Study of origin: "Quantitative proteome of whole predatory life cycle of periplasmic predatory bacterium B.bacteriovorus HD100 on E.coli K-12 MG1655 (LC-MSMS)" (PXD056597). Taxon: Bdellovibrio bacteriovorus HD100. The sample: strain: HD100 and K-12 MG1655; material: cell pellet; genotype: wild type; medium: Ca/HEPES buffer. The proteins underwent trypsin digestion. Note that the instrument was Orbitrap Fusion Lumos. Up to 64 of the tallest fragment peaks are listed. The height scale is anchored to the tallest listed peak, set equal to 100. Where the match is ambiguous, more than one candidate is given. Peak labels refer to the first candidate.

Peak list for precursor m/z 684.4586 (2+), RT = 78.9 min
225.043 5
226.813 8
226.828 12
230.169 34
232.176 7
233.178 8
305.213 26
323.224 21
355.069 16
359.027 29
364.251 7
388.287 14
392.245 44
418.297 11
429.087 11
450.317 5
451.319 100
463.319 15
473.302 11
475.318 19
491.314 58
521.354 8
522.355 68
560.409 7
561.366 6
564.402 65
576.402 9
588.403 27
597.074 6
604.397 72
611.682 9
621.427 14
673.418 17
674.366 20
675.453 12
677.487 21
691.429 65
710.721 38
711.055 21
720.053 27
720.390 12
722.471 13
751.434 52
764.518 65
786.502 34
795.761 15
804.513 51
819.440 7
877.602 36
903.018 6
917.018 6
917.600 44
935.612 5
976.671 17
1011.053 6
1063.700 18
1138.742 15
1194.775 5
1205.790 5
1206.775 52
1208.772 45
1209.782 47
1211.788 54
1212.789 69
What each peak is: y1 451.319, y2 564.402, y3 677.487, y4 764.518, y5 877.602, y6 976.671, b1 392.245, b2 491.314, b3 604.397, b4 691.429, b5 804.513, b6 917.600, b2-18 473.302, b4-18 673.418, b5-18 786.502, a1 364.251, a2 463.319, a3 576.402, prec-18(2+) 675.453, tag ion 305.213
First choice: [TMTpro]-SVLSLIK[TMTpro]
Match probability: 0.60
Not ruled out: [TMTpro]-SVISILK[TMTpro] 0.35